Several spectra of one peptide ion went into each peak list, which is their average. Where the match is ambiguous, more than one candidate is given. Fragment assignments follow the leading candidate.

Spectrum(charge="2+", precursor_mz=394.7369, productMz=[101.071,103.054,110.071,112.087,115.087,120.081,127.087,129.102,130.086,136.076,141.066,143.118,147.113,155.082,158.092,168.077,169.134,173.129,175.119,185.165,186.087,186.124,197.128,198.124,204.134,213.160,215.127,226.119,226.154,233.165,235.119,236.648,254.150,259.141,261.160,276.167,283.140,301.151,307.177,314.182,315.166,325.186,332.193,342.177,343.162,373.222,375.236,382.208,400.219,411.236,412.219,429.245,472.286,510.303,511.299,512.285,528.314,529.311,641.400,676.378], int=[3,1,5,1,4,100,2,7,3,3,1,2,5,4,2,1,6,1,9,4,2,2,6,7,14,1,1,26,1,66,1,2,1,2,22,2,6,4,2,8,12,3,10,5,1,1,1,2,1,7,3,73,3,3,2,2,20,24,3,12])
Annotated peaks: y1 +K at 147.11, y2 +G at 204.13, y3 +Q at 332.19, y4 +P at 429.25, y4^2 at 215.13, y5 +V at 528.31, y6 +L at 641.40, b2 +FL at 261.16, y1-18 at 129.10, y1-17 at 130.09, y2-18 at 186.12, y3-18 at 314.18, y3-17 at 315.17, y4-18 at 411.24, y4-17 at 412.22, a2 at 233.17, int QG-28 at 158.09, int VP-28 at 169.13, int LV-28 at 185.17, int QG at 186.09, int VP at 197.13, int PQ-28 at 198.12, int LV at 213.16, int PQ at 226.12, int PQG at 283.14, int VPQ at 325.19, int VPQG at 382.21, Q immonium at 101.07, F immonium at 120.08
Candidate: FLVPQGK
Est. probability: 0.99
Molecular formula: C38H61N9O9; Share of listed intensity explained: 80%; Bonds covered: 6 of 6; Source protein: Large ribosomal subunit protein bL9 (rplI, P0A7R1); Location: 29-35; Taxon: Escherichia coli; Residues whose order the peaks leave open: none

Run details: The sample derives from Escherichia coli. Note that fragmentation was by HCD.